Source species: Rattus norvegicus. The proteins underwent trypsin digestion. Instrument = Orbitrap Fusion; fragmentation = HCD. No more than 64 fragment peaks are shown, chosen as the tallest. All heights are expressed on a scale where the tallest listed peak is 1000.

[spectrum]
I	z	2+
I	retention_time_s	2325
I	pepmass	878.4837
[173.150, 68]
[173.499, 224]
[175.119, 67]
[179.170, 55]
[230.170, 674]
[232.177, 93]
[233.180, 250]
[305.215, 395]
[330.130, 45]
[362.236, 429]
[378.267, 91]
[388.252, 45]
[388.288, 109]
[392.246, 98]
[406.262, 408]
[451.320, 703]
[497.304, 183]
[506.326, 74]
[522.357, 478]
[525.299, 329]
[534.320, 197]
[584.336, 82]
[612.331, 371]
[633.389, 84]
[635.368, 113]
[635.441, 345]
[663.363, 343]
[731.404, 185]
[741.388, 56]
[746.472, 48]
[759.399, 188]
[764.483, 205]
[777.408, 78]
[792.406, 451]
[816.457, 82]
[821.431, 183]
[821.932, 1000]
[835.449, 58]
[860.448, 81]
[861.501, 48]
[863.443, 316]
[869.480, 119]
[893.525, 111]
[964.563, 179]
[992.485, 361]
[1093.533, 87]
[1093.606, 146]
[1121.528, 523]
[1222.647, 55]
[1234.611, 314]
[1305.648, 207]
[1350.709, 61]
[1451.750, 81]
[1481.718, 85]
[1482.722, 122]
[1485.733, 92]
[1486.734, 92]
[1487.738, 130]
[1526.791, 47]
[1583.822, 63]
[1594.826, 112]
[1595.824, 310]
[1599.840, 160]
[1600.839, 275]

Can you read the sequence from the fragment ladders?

Since the precursor at m/z 878.4837 has charge 2+, its neutral mass is 1754.953 Da.

y series from the C-terminal end, starting value H2O + H+ (19.018):
y1 451.320: +432.302 = K(+304.21)
y2 522.357: +71.037 = A
y3 635.441: +113.084 = L/I
y4 764.483: +129.042 = E
y5 893.525: +129.042 = E
y6 964.563: +71.038 = A
y7 1093.606: +129.043 = E
y8 1222.647: +129.041 = E
y9 1350.709: +128.062 = Q
Gap between the last y ion and the whole peptide (MH+): 405.25 = T with the terminal +304.21

From the N-terminus, the b series, with one proton (1.007) as its origin:
b1 406.262: +405.255 = T with the terminal +304.21
b2 534.320: +128.058 = Q
b3 663.363: +129.043 = E
b4 792.406: +129.043 = E
b5 863.443: +71.037 = A
b6 992.485: +129.042 = E
b7 1121.528: +129.043 = E
b8 1234.611: +113.083 = L/I
b9 1305.648: +71.037 = A
MH+ minus water minus the last b ion: 432.30 = K(+304.21)

Match: [+304.2071]-TQEEAEELAK[+304.2071], calculated mass 1754.955 Da. Note that the steps do not separate L from I.

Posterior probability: 0.99
Peaks accounted for: 305.215 whole tag; 330.130 internal-EEA; 378.267 a1; 406.262 b1; 451.320 y1; 506.326 a2; 522.357 y2; 534.320 b2; 635.368 a3; 635.441 y3; 663.363 b3; 746.472 y4-H2O; 764.483 y4; 792.406 b4; 835.449 a5; 863.443 b5; 869.480 p-H2O²⁺; 893.525 y5; 964.563 y6; 992.485 b6; 1093.533 a7; 1093.606 y7; 1121.528 b7; 1222.647 y8; 1234.611 b8; 1305.648 b9; 1350.709 y9